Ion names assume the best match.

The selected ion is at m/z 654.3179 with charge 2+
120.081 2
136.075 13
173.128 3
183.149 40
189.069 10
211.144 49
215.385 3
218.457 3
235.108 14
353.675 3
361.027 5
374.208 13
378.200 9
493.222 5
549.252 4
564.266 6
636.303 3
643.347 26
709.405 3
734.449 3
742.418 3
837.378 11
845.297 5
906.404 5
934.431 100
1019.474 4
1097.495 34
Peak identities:
* 378.200 = y4
* 493.222 = y5 +D
* 564.266 = y6 +A
* 837.378 = y8 +C(cam)L
* 934.431 = y9 +P
* 1097.495 = y10 +Y
* 549.252 = y10++
* 211.144 = b2 +PL
* 374.208 = b3 +Y
* 183.149 = a2
* 136.075 = immonium Y
Top hit: PLYPC(cam)LADSSGK (prob. 99%)
PTMs: carbamidomethylation on C5; Precursor mass error: -1.1 ppm; Matched intensity: 75%; Precursor neutral mass: 1306.621 Da; Stretches of unproven order: P1-L2, C5-L6, S9-K12

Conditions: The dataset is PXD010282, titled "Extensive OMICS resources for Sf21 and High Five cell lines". Species listed for the study: Spodoptera frugiperda and Trichoplusia ni. The protease used was trypsin. The peak lists were processed by MaxQuant, which moves fragments of known charge to their 1+ m/z.